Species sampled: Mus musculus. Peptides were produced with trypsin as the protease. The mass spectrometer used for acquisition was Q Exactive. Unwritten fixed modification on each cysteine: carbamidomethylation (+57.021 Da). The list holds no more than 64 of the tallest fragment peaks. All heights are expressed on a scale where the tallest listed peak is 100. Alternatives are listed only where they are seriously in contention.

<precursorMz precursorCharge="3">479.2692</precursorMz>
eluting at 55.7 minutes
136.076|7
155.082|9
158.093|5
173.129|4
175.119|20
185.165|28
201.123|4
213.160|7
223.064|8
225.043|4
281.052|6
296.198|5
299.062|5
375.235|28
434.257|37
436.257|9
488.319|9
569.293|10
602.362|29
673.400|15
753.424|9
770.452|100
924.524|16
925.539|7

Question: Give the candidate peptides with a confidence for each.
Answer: VLDSPGPPANITVR (high, 99%)

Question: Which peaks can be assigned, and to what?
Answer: 155.082 = PG internal; 158.093 = y1-NH3+; 173.129 = TV-CO internal; 175.119 = y1+; 185.165 = a2+; 201.123 = TV internal; 213.160 = b2+; 375.235 = y3+; 434.257 = y8++; 488.319 = y4+; 569.293 = b6+; 602.362 = y5+; 673.400 = y6+; 753.424 = y7-NH3+; 770.452 = y7+; 924.524 = y9+